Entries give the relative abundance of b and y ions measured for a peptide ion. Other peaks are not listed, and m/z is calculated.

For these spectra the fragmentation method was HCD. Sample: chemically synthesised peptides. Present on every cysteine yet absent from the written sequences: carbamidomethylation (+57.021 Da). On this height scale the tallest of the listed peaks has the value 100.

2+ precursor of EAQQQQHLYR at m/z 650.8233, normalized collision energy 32
175.119 : 55 "y1"
201.087 : 10 "b2"
329.146 : 22 "b3"
338.182 : 75 "y2"
451.266 : 70 "y3"
457.204 : 6 "b4"
486.754 : 13 "y7 2+"
550.783 : 25 "y8 2+"
585.263 : 7 "b5"
586.302 : 31 "y9 2+"
588.325 : 100 "y4"
716.384 : 79 "y5"
844.442 : 94 "y6"
850.380 : 15 "b7"
963.464 : 11 "b8"
972.501 : 100 "y7"
1100.560 : 20 "y8"

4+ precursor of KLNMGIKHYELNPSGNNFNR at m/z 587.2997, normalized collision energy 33
175.119 : 52 "y1"
218.619 : 2 "y3 2+"
242.186 : 9 "b2"
289.162 : 23 "y2"
356.229 : 7 "b3"
405.550 : 5 "b10 3+"
436.230 : 36 "y3"
443.245 : 2 "b11 3+"
453.215 : 19 "y8 2+"
461.768 : 4 "b8 2+"
481.259 : 5 "b12 3+"
487.270 : 4 "b4"
513.610 : 2 "b13 3+"
543.300 : 9 "b9 2+"
544.291 : 10 "b5"
550.273 : 31 "y4"
607.821 : 28 "b10 2+"
657.375 : 9 "b6"
721.338 : 100 "y6"
808.370 : 31 "y7"
845.408 : 2 "y14 2+"
905.422 : 16 "y8"
922.529 : 2 "b8"
1086.536 : 4 "b19 2+"

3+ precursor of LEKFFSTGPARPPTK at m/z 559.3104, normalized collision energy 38
147.113 : 71 "y1"
243.134 : 33 "b2"
248.160 : 5 "y2"
345.213 : 11 "y3"
371.229 : 6 "b3"
383.732 : 52 "y7 2+"
412.243 : 37 "y8 2+"
442.266 : 62 "y4"
462.767 : 17 "y9 2+"
506.283 : 23 "y10 2+"
518.297 : 32 "b4"
579.817 : 23 "y11 2+"
598.367 : 19 "y5"
617.833 : 5 "b11 2+"
653.351 : 20 "y12 2+"
665.366 : 6 "b5"
669.404 : 34 "y6"
717.399 : 24 "y13 2+"
766.457 : 93 "y7"
781.920 : 6 "y14 2+"
823.478 : 100 "y8"
924.526 : 48 "y9"
1011.558 : 69 "y10"
1158.627 : 27 "y11"
1305.695 : 13 "y12"

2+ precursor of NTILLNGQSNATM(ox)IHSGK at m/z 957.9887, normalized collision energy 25
147.113 : 11 "y1"
216.098 : 21 "b2"
291.166 : 25 "y3"
329.182 : 77 "b3"
428.225 : 52 "y4"
442.266 : 100 "b4"
541.309 : 17 "y5"
555.350 : 19 "b5"
737.359 : 27 "y14 2+"
793.901 : 80 "y15 2+"
850.443 : 42 "y16 2+"
1061.504 : 26 "y10"
1246.584 : 74 "y12"
1360.627 : 90 "y13"
1473.711 : 62 "y14"

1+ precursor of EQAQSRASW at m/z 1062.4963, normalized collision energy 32
258.108 : 14 "b2"
329.146 : 19 "b3"
457.204 : 19 "b4"
700.337 : 55 "b6"
805.395 : 18 "y7"
858.406 : 47 "b8"
933.454 : 100 "y8"

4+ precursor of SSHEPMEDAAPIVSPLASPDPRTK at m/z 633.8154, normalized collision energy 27
147.113 : 1 "y1"
251.161 : 2 "y4 2+"
357.201 : 4 "y6 2+"
400.717 : 2 "y7 2+"
436.235 : 1 "y8 2+"
441.173 : 6 "b4"
457.171 : 15 "b8 2+"
492.690 : 25 "b9 2+"
493.284 : 64 "y14 3+"
501.314 : 35 "y4"
516.963 : 3 "y15 3+"
528.209 : 6 "b10 2+"
538.226 : 1 "b5"
541.304 : 10 "y10 2+"
576.735 : 3 "b11 2+"
584.820 : 10 "y11 2+"
634.354 : 46 "y12 2+"
669.266 : 5 "b6"
690.896 : 9 "y13 2+"
713.394 : 8 "y6"
739.422 : 100 "y14 2+"
774.941 : 8 "y15 2+"
798.309 : 4 "b7"
800.426 : 5 "y7"
871.463 : 4 "y8"
913.336 : 10 "b8"
984.373 : 14 "b9"
1055.410 : 27 "b10"
1081.600 : 10 "y10"
1168.632 : 5 "y11"
1267.700 : 4 "y12"

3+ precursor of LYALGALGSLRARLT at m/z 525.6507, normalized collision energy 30
120.066 : 1 "y1"
233.150 : 1 "y2"
277.155 : 20 "b2"
348.192 : 11 "b3"
365.240 : 1 "y6 2+"
389.251 : 1 "y3"
408.756 : 1 "y7 2+"
437.267 : 2 "y8 2+"
460.288 : 1 "y4"
461.276 : 1 "b4"
493.809 : 2 "y9 2+"
529.327 : 3 "y10 2+"
557.838 : 39 "y11 2+"
558.332 : 21 "b11 2+"
589.334 : 1 "b6"
614.380 : 32 "y12 2+"
649.899 : 100 "y13 2+"
671.901 : 1 "b13 2+"
731.430 : 19 "y14 2+"
873.526 : 1 "y8"

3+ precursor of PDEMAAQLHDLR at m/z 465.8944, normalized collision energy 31
175.119 : 26 "y1"
213.087 : 39 "b2"
270.648 : 24 "y4 2+"
288.203 : 100 "y2"
327.190 : 7 "y5 2+"
342.130 : 27 "b3"
391.219 : 7 "y6 2+"
403.230 : 29 "y3"
426.738 : 22 "y7 2+"
462.257 : 36 "y8 2+"
473.170 : 9 "b4"
527.777 : 23 "y9 2+"
540.289 : 66 "y4"
544.207 : 15 "b5"
554.740 : 8 "b10 2+"
592.298 : 19 "y10 2+"
615.244 : 10 "b6"
649.812 : 37 "y11 2+"
653.373 : 44 "y5"
743.303 : 9 "b7"
781.432 : 27 "y6"
852.469 : 36 "y7"
923.506 : 31 "y8"
1054.546 : 9 "y9"

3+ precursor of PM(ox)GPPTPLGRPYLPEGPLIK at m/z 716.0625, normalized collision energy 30
147.113 : 15 "y1"
245.095 : 49 "b2"
260.197 : 10 "y2"
302.117 : 16 "b3"
377.229 : 2 "y7 2+"
399.170 : 3 "b4"
470.334 : 4 "y4"
510.768 : 5 "b10 2+"
527.355 : 14 "y5"
597.270 : 5 "b6"
670.390 : 2 "y12 2+"
697.368 : 15 "b13 2+"
753.451 : 11 "y7"
775.459 : 18 "y14 2+"
807.407 : 2 "b8"
810.416 : 6 "b15 2+"
825.983 : 3 "y15 2+"
838.927 : 24 "b16 2+"
866.535 : 2 "y8"
874.509 : 27 "y16 2+"
887.453 : 3 "b17 2+"
923.035 : 34 "y17 2+"
943.995 : 16 "b18 2+"
951.546 : 100 "y18 2+"
1000.537 : 3 "b19 2+"
1025.064 : 12 "y19 2+"
1126.651 : 5 "y10"
1393.730 : 2 "b13"

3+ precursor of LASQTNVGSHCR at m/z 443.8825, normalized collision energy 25
175.119 : 8 "y1"
185.128 : 28 "b2"
415.190 : 6 "y7 2+"
465.714 : 23 "y8 2+"
529.743 : 8 "y9 2+"
573.259 : 100 "y10 2+"
608.778 : 61 "y11 2+"
616.262 : 24 "y5"
829.373 : 5 "y7"
930.421 : 9 "y8"

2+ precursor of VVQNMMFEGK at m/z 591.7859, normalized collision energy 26
147.113 : 5 "y1"
199.144 : 56 "b2"
204.134 : 18 "y2"
327.203 : 13 "b3"
333.177 : 12 "y3"
441.246 : 4 "b4"
480.245 : 27 "y4"
492.717 : 37 "y8 2+"
542.252 : 13 "y9 2+"
611.286 : 28 "y5"
742.326 : 25 "y6"
850.395 : 4 "b7"
856.369 : 78 "y7"
984.428 : 100 "y8"
1083.496 : 13 "y9"

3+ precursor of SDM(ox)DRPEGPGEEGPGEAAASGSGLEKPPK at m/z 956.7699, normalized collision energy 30
147.113 : 5 "y1"
244.166 : 17 "y2"
341.218 : 100 "y3"
465.129 : 5 "b4"
469.313 : 15 "y4"
500.277 : 8 "y10 2+"
535.796 : 16 "y11 2+"
571.314 : 10 "y12 2+"
594.235 : 7 "b11 2+"
598.356 : 8 "y5"
606.833 : 13 "y13 2+"
621.230 : 35 "b5"
687.267 : 8 "b13 2+"
711.440 : 5 "y6"
735.794 : 5 "b14 2+"
748.391 : 42 "y16 2+"
764.304 : 20 "b15 2+"
768.461 : 14 "y7"
776.902 : 33 "y17 2+"
828.826 : 46 "b16 2+"
847.325 : 34 "b7"
855.493 : 11 "y8"
864.344 : 38 "b17 2+"
899.863 : 22 "b18 2+"
904.346 : 27 "b8"
912.515 : 37 "y9"
999.547 : 60 "y10"
1011.492 : 10 "y22 2+"
1058.421 : 8 "b10"
1070.584 : 64 "y11"
1124.540 : 16 "y24 2+"
1141.621 : 54 "y12"
1187.463 : 23 "b11"
1212.658 : 40 "y13"
1316.506 : 41 "b12"
1341.701 : 6 "y14"
1373.527 : 44 "b13"
1398.722 : 9 "y15"
1495.775 : 11 "y16"

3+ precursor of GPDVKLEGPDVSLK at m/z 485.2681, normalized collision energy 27
147.113 : 8 "y1"
155.081 : 19 "b2"
260.197 : 3 "y2"
270.108 : 16 "b3"
305.682 : 1 "b6 2+"
329.692 : 24 "y6 2+"
347.229 : 9 "y3"
358.203 : 12 "y7 2+"
369.177 : 7 "b4"
370.203 : 3 "b7 2+"
398.714 : 2 "b8 2+"
446.297 : 15 "y4"
447.240 : 1 "b9 2+"
479.266 : 12 "y9 2+"
497.272 : 3 "b5"
504.753 : 4 "b10 2+"
543.314 : 31 "y10 2+"
554.288 : 1 "b11 2+"
561.324 : 14 "y5"
592.848 : 27 "y11 2+"
610.356 : 5 "b6"
650.361 : 100 "y12 2+"
658.377 : 16 "y6"
698.888 : 4 "y13 2+"
715.398 : 33 "y7"
739.398 : 9 "b7"
796.420 : 10 "b8"
844.441 : 18 "y8"
957.525 : 18 "y9"
1008.500 : 1 "b10"
1085.620 : 1 "y10"

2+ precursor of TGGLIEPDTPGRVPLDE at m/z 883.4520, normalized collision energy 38
148.060 : 2 "y1"
159.076 : 16 "b2"
216.098 : 100 "b3"
263.087 : 4 "y2"
329.182 : 53 "b4"
376.171 : 2 "y3"
441.738 : 1 "y8 2+"
442.266 : 9 "b5"
473.224 : 14 "y4"
571.309 : 1 "b6"
572.293 : 3 "y5"
598.301 : 1 "y11 2+"
728.394 : 2 "y6"
785.415 : 3 "y7"
882.468 : 22 "y8"
983.516 : 40 "y9"
1098.543 : 4 "y10"
1194.611 : 3 "b12"
1195.595 : 57 "y11"
1293.680 : 1 "b13"
1324.638 : 13 "y12"
1437.722 : 5 "y13"